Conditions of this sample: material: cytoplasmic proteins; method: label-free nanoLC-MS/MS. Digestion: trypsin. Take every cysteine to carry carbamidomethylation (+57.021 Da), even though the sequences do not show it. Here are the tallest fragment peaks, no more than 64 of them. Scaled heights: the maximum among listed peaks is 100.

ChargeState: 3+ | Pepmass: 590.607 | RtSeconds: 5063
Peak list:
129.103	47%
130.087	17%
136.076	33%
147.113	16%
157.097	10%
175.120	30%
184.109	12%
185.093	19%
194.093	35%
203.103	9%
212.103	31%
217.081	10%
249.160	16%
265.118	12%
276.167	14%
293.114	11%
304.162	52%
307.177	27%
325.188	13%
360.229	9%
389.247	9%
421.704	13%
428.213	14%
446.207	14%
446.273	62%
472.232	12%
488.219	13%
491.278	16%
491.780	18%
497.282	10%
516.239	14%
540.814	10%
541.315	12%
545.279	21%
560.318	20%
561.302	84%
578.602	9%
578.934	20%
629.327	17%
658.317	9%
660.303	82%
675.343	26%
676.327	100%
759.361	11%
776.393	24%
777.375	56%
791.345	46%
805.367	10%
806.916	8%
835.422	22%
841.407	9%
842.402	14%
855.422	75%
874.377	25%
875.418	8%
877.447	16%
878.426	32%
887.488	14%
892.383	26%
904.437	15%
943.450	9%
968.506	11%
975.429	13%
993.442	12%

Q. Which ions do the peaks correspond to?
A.
175.120 y1 +R
276.167 y2 +T
389.247 y3 +L
446.273 y4 +G
561.302 y5 +N[+0.9840]
676.327 y6 +D
777.375 y7 +T
878.426 y8 +T
446.207 b4
545.279 b5 +V
660.303 b6 +D
791.345 b7 +M
892.383 b8 +T
993.442 b9 +T
658.317 y6-H2O
759.361 y7-H2O
874.377 b8-H2O
975.429 b9-H2O
488.219 b9-H2O++
185.093 int TT-H2O
203.103 int TT
217.081 int TD

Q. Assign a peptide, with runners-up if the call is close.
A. KGEMVDMTTTDN[+0.9840]GLTR
Certainty: almost certain, 99%

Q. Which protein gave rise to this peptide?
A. Large ribosomal subunit assembly factor BipA (typA, A0A6A9GV69), residues 426 to 441; it is shared, with other genes numbering 3.

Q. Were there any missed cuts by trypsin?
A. 1, C-terminal to K1.